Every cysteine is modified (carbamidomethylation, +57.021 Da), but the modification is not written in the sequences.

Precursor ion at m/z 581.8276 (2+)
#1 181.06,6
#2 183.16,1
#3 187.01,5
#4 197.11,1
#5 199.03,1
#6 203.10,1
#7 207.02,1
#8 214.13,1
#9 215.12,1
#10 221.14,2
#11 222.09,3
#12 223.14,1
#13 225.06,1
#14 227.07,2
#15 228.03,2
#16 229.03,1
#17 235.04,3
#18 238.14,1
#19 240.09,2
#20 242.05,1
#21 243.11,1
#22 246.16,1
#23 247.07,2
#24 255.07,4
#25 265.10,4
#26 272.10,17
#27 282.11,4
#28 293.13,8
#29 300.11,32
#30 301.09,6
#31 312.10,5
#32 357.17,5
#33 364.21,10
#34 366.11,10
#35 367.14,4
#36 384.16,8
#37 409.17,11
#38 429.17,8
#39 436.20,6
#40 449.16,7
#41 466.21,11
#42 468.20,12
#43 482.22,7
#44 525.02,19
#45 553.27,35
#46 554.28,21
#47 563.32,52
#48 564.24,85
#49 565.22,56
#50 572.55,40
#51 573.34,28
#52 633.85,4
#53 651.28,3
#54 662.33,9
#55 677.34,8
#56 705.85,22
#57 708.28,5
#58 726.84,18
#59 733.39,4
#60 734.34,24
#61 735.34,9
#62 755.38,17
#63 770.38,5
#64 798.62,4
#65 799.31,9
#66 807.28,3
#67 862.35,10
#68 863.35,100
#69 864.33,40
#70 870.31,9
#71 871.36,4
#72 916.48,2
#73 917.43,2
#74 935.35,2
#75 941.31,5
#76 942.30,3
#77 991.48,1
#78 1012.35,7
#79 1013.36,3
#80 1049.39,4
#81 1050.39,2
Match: LWEEQLAAAK(+4.03) [high]
Modified residues: a SILAC label on K10 | Molecular formula: C53H79[2H]4N13O16 | Matched intensity: 38% | Cleavages seen: 7 of 9 | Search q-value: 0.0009 | From protein: Glucosidase 2 subunit beta (PRKCSH, P14314) | Position in protein: 197-206 | Organism: Homo sapiens | Residues whose order the peaks leave open: E4-L6
Interpreted peaks:
ion	m/z
y8	863.35
y8 M+1	864.33
parent-H2O²⁺	572.55
b2	300.11
y7	734.34
a2	272.10
y4	364.21
b7	870.31
b6	799.31
y7 M+1	735.34
y3	293.13
b3	429.17
b9	1012.35
b8	941.31
b7 M+1	871.36
y9	1049.39
b2-H2O	282.11
b9 M+1	1013.36
b8 M+1	942.30
y2	222.09
y9 M+1	1050.39

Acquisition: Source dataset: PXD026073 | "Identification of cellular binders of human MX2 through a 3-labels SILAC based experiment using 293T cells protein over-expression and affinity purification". The biological source of the sample is Homo sapiens. Conditions of this sample: strain: 293T; material: cell lysate; extract: streptavidin affinity purification. Peptides were generated by digestion with trypsin. Acquired on LTQ Orbitrap Velos. The fragment scans are low resolution (about ±0.5 m/z).